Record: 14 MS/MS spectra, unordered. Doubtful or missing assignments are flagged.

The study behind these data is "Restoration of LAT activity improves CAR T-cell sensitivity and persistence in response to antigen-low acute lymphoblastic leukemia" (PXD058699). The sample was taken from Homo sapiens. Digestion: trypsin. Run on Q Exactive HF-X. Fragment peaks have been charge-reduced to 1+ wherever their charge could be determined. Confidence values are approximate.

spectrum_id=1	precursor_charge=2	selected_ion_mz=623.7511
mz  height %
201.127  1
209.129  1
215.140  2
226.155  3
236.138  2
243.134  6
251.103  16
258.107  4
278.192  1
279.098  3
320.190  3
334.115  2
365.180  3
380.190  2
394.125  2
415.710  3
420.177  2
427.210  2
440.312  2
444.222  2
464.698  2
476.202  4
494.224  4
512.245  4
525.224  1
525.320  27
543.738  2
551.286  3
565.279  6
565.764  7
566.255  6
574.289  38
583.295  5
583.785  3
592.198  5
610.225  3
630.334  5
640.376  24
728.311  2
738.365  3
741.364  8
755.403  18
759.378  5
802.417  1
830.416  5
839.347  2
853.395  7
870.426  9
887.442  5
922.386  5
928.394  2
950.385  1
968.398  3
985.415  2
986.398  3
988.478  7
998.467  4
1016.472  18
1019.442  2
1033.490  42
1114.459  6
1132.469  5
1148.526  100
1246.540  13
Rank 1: DYDDMS(+79.97)PR(+6.02)R(+6.02) (confidence 98%)
Theoretical neutral mass: 1245.4888 Da
Observed mass: 1245.488 Da
Order not shown by the fragments: D1-Y2, M5-S6, P7-R9
Fragment assignments: 1033.490 [y8-H3PO4+], 640.376 [y5-H3PO4+], 755.403 [y6-H3PO4+], 251.103 [a2+], 870.426 [y7-H3PO4+], 853.395 [y6+], 1114.459 [y8-NH3+], 476.202 [y7-NH3++], 279.098 [b2+], 738.365 [y5+], 968.398 [y7+], 440.312 [y3+], 394.125 [b3+], 950.385 [y7-H2O+]

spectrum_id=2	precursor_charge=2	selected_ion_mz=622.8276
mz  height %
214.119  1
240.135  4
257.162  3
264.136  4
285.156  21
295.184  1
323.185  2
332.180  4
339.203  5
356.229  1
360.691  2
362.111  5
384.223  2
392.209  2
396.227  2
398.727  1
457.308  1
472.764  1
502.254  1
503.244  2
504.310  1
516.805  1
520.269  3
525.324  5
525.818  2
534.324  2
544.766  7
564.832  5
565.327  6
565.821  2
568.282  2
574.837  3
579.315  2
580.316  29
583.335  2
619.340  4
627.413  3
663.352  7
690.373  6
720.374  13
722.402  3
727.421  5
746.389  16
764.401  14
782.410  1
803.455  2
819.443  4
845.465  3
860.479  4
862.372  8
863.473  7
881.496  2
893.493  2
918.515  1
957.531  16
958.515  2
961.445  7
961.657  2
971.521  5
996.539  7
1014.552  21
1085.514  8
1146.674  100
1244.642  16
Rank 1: K(+4.03)GPGLAVQS(+79.97)GDK(+4.03) (confidence 99%)
Theoretical neutral mass: 1243.6413 Da
Observed mass: 1243.641 Da
Order not shown by the fragments: K1-L5, A6-V7, Q8-S9, G10-K12
Fragment assignments: 1014.552 [y11-H3PO4+], 1244.642 [prec+], 957.531 [y10-H3PO4+], 996.539 [b11-H3PO4+], 690.373 [y7-H3PO4+], 619.340 [y6-H3PO4+], 860.479 [y9-H3PO4+], 627.413 [b7+], 520.269 [y5-H3PO4+], 323.185 [y3+], 392.209 [y4-H3PO4+], 803.455 [y8-H3PO4+], 457.308 [b5+]

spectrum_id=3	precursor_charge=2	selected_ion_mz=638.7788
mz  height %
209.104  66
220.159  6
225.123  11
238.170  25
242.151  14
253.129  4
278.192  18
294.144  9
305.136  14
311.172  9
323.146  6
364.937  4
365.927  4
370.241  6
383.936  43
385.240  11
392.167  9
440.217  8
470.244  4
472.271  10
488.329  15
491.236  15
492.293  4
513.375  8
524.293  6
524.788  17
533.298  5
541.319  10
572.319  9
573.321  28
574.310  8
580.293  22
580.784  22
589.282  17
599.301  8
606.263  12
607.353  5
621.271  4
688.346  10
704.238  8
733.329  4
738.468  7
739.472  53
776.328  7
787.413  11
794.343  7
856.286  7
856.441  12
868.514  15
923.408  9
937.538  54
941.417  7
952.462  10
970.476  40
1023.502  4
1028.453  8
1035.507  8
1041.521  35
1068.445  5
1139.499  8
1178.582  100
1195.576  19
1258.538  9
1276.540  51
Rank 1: HANS(+79.97)VDTSFSK(+4.03) (confidence 99%)
Theoretical neutral mass: 1275.5435 Da
Observed mass: 1275.543 Da
Order not shown by the fragments: S10-K11
Fragment assignments: 209.104 [b2+], 970.476 [y9-H3PO4+], 1041.521 [y10-H3PO4+], 573.321 [y5+], 238.170 [y2+], 491.236 [b5-H3PO4+], 305.136 [b3-H2O+], 606.263 [b6-H3PO4+], 856.441 [y8-H3PO4+], 787.413 [y7+], 385.240 [y3+], 472.271 [y4+], 688.346 [y6+], 392.167 [b4-H3PO4+], 704.238 [b6+], 1028.453 [b10-H3PO4+], 1139.499 [y10+], 794.343 [b8-H3PO4+], 941.417 [b9-H3PO4+], 220.159 [y2-H2O+], 323.146 [b3+], 1068.445 [y9+]

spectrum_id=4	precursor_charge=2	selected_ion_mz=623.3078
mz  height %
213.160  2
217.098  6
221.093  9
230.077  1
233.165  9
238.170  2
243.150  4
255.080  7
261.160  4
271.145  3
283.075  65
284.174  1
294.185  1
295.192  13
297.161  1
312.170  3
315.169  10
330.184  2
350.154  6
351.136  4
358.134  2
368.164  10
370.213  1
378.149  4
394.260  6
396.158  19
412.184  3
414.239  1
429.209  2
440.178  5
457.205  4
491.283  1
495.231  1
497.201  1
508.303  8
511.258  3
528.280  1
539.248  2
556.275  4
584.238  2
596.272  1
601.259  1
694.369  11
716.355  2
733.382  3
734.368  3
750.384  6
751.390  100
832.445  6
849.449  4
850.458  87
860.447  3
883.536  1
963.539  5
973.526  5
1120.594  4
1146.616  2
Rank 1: no confident match
Observed mass: 1244.601 Da

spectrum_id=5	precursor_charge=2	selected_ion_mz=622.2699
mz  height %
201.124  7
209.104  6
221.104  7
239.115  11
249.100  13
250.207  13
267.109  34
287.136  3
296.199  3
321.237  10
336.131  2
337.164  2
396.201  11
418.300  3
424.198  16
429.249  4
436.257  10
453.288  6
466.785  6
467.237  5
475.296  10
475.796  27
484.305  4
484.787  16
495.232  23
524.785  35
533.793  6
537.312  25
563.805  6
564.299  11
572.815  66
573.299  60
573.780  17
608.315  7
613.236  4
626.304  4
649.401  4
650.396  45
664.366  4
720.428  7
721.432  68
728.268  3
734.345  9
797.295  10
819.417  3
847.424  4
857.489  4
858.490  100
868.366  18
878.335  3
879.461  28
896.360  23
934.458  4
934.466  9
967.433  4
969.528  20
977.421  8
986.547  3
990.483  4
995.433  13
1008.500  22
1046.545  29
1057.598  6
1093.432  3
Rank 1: HESQMDS(+79.97)VVK(+4.03) (confidence 98%)
Theoretical neutral mass: 1242.5254 Da
Observed mass: 1242.525 Da
Order not shown by the fragments: H1-E2, S3-M5, S7-V8, V9-K10
Fragment assignments: 267.109 [b2+], 879.461 [y8-H3PO4+], 896.360 [b8-H3PO4+], 1008.500 [y9-H3PO4+], 249.100 [b2-H2O+], 995.433 [b9-H3PO4+], 250.207 [y2+], 239.115 [a2+], 797.295 [b7-H3PO4+], 977.421 [y8+], 664.366 [y6-H3PO4+], 613.236 [b5+], 728.268 [b6+], 418.300 [y4-H3PO4+], 336.131 [b3-H2O+]

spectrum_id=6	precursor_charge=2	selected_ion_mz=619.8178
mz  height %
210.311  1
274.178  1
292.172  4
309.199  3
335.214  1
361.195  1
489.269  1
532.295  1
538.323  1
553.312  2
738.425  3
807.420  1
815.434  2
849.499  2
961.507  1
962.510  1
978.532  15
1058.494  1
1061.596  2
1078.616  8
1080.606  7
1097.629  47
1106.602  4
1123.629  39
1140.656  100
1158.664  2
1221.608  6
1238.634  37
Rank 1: R(+6.02)ES(+79.97)R(+6.02)PWPGR(+6.02) (confidence 90%)
Theoretical neutral mass: 1237.6215 Da
Observed mass: 1237.621 Da
Order not shown by the fragments: R1-E2, S3-W6, P7-G8
Fragment assignments: 1238.634 [prec+], 978.532 [y8-H3PO4+], 292.172 [b2+], 849.499 [y7-H3PO4+], 335.214 [y3+], 361.195 [b3-H3PO4+], 1058.494 [b8+]

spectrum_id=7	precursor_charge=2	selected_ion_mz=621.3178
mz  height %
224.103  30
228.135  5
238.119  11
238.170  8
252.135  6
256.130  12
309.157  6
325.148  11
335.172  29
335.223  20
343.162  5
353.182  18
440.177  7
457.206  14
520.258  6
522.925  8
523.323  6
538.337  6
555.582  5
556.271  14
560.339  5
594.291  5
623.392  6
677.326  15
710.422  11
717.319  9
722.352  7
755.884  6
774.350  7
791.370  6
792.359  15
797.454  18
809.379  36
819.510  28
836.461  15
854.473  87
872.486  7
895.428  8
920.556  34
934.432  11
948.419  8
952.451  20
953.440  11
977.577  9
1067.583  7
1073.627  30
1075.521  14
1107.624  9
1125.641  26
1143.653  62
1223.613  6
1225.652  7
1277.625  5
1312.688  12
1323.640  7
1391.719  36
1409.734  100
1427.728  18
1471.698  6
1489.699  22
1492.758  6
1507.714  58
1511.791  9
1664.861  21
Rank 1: S(+79.97)PGTPR(+6.02)PPGASK(+4.03) (confidence 85%); none of these (confidence 15%)
Theoretical neutral mass: 1240.6210 Da
Observed mass: 1240.621 Da
Order not shown by the fragments: S1-P2, P5-R6, P7-A10, S11-K12
Fragment assignments: 920.556 [y9+], 224.103 [b3-H3PO4+], 819.510 [y8+], 325.148 [b4-H3PO4+], 977.577 [y10+], 238.170 [y2+], 560.339 [y6+]

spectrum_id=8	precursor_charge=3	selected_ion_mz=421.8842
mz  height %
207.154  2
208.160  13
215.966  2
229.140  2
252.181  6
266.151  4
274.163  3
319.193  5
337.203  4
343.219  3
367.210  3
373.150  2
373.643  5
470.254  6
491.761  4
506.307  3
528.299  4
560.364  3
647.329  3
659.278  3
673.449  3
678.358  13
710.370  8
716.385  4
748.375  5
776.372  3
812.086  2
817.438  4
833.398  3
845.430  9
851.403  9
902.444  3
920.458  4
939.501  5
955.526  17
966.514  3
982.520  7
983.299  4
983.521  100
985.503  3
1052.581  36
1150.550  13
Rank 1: IPT(+79.97)R(+6.02)PFEEGK(+4.03) (confidence 99%)
Theoretical neutral mass: 1262.6305 Da
Observed mass: 1262.631 Da
Order not shown by the fragments: P2-R4, P5-E7, G9-K10
Fragment assignments: 1052.581 [y9-H3PO4+], 955.526 [y8-H3PO4+], 208.160 [y2+], 1150.550 [y9+], 710.370 [y6+], 319.193 [y3-H2O+], 337.203 [y3+]

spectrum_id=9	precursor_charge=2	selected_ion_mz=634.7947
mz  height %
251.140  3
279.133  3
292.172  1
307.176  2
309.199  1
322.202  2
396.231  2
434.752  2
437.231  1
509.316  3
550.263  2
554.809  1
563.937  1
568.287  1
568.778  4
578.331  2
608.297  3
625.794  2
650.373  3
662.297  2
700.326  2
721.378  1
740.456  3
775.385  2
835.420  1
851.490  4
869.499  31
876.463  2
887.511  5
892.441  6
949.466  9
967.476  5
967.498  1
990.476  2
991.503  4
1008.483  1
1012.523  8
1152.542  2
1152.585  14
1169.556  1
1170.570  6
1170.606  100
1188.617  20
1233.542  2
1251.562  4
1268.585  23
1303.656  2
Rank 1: WDER(+6.02)S(+79.97)LSQR(+6.02) (confidence 99%)
Theoretical neutral mass: 1267.5749 Da
Observed mass: 1267.575 Da
Order not shown by the fragments: W1-D2, E3-S5, Q8-R9
Fragment assignments: 869.499 [y7-H3PO4+], 1268.585 [prec+], 949.466 [y7-H2O+], 967.476 [y7+], 740.456 [y6-H3PO4+], 509.316 [y4+], 578.331 [y5-H3PO4+], 625.794 [prec-H2O++], 990.476 [b8-H3PO4+], 396.231 [y3+], 662.297 [b5-H3PO4+], 775.385 [b6-H3PO4+], 309.199 [y2+], 292.172 [y2-NH3+]

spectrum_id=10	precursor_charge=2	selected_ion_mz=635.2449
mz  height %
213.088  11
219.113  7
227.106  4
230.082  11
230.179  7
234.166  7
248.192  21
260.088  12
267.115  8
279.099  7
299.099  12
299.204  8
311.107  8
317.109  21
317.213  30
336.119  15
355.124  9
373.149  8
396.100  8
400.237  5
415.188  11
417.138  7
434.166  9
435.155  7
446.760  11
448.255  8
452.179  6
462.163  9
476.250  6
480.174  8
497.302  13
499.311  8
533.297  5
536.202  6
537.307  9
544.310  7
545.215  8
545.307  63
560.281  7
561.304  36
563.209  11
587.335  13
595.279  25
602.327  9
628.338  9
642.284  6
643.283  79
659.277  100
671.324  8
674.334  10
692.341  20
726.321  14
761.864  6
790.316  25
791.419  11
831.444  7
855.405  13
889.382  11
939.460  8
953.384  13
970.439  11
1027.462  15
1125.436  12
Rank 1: GSGDYMPM(+15.99)S(+79.97)PK(+4.03) (confidence 50%); GSGDYM(+15.99)PMS(+79.97)PK(+4.03) (confidence 45%)
Localization is not certain.
Observed mass: 1268.475 Da
Fragment assignments (first sequence): 659.277 [y5+], 561.304 [y5-H3PO4+], 317.213 [y3-H3PO4+], 790.316 [y6+], 595.279 [y5-CH4SO+], 317.109 [b4+], 248.192 [y2+], 692.341 [y6-H3PO4+], 336.119 [int(GDY)], 1027.462 [y9-H3PO4+], 726.321 [y6-CH4SO+], 953.384 [y7+], 855.405 [y7-H3PO4+], 1125.436 [y9+], 260.088 [int(SGD)], 299.099 [b4-H2O+], 563.209 [y9++], 889.382 [y7-CH4SO+], 415.188 [y3+], 970.439 [y8-H3PO4+], 462.163 [b5-H2O+], 480.174 [b5+], 279.099 [int(DY)], 230.179 [y2-H2O+], 452.179 [a5+]

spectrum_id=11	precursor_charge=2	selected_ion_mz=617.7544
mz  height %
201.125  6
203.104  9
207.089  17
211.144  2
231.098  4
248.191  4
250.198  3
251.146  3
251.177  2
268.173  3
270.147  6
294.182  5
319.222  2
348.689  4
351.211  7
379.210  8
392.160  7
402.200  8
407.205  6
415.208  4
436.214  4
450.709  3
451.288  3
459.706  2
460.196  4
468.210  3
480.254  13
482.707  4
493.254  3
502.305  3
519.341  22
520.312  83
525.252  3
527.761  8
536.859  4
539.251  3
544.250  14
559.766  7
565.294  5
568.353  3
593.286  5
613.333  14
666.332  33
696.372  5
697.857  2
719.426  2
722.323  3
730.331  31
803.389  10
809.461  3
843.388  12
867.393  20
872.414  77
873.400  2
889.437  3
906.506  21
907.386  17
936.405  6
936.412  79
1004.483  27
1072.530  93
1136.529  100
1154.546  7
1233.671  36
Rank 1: SLS(+79.97)HWEM(+15.99)SR(+6.02) (confidence 99%)
Theoretical neutral mass: 1233.4945 Da
Observed mass: 1233.494 Da
Order not shown by the fragments: S1-L2, S8-R9
Fragment assignments: 936.412 [y7-H3PO4+], 666.332 [y5-CH4SO+], 730.331 [y5+], 867.393 [y6+], 544.250 [y4+], 480.254 [y4-CH4SO+], 803.389 [y6-CH4SO+], 351.211 [y3-CH4SO+], 407.205 [b4-H3PO4+], 270.147 [b3-H3PO4+], 201.125 [b2+], 593.286 [b5-H3PO4+], 415.208 [y3+], 525.252 [y8-H3PO4++], 268.173 [y2+], 722.323 [b6-H3PO4+], 251.146 [y2-NH3+]

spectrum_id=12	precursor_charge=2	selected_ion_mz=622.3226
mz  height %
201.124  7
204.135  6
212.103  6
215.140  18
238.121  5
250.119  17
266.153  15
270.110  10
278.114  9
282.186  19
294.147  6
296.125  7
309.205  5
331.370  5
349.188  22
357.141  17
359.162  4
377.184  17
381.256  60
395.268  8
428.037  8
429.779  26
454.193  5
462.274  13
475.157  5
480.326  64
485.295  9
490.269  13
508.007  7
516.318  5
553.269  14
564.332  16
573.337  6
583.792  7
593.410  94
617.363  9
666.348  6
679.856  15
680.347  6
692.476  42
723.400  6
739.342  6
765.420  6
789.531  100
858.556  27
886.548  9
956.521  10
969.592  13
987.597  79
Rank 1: SAES(+79.97)PVLVVTR(+6.02) (confidence 99%)
Theoretical neutral mass: 1242.6316 Da
Observed mass: 1242.631 Da
Order not shown by the fragments: S1-E3, T10-R11
Fragment assignments: 789.531 [y7+], 593.410 [y5+], 987.597 [y9-H3PO4+], 480.326 [y4+], 381.256 [y3+], 692.476 [y6+], 858.556 [y8-H3PO4+], 429.779 [y8-H3PO4++], 282.186 [y2+], 357.141 [b4-H3PO4+], 553.269 [b6-H3PO4+], 270.110 [b3-H2O+], 956.521 [y8+], 395.268 [y7++], 201.124 [int(VT)], 573.337 [prec-H3PO4++], 666.348 [b7-H3PO4+], 765.420 [b8-H3PO4+], 454.193 [b5-H3PO4+]

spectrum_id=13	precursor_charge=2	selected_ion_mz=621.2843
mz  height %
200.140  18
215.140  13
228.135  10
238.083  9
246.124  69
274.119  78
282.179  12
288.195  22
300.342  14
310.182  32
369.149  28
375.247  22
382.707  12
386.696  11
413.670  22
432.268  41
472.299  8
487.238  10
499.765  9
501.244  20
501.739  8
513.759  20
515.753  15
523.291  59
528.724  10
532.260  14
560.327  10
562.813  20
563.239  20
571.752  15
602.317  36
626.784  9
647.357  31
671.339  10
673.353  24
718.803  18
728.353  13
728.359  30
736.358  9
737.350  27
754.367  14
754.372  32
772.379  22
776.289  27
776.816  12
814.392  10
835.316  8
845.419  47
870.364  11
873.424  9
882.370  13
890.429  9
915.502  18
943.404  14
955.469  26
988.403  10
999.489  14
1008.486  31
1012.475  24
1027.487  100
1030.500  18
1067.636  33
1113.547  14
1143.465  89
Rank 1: LGQS(+79.97)ESQGPPR(+6.02) (confidence 85%); none of these (confidence 15%)
Theoretical neutral mass: 1240.5545 Da
Observed mass: 1240.554 Da
Order not shown by the fragments: L1-Q3, S4-E5, P9-R11
Fragment assignments: 845.419 [y8-H3PO4+], 432.268 [y4+], 647.357 [y6+], 375.247 [y3+], 1030.500 [y10-H3PO4+], 515.753 [y10-H3PO4++], 943.404 [y8+], 560.327 [y5+]

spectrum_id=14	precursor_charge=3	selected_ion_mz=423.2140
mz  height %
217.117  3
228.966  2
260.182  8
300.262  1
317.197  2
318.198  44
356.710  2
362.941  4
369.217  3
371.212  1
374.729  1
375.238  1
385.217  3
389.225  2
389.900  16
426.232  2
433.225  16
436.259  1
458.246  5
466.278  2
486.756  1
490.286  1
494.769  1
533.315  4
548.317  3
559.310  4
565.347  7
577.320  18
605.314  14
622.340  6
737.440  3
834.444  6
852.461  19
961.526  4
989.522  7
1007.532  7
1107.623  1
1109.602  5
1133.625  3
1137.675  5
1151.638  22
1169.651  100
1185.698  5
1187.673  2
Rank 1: R(+6.02)PES(+79.97)FK(+4.03)DHR(+6.02) (confidence 99%)
Theoretical neutral mass: 1266.6211 Da
Observed mass: 1266.620 Da
Order not shown by the fragments: R1-P2, H8-R9
Fragment assignments: 318.198 [y2+], 852.461 [b7-H3PO4+], 433.225 [y3+], 605.314 [b5-H3PO4+], 260.182 [b2+], 989.522 [b8-H3PO4+], 565.347 [y4+], 1007.532 [y8-H3PO4+], 458.246 [b4-H3PO4+], 217.117 [y3++], 385.217 [int(K(+4.03)DH)], 548.317 [y4-NH3+], 737.440 [b6-H3PO4+], 369.217 [b6-H3PO4++], 389.225 [b3+], 356.710 [y5++], 371.212 [b3-H2O+]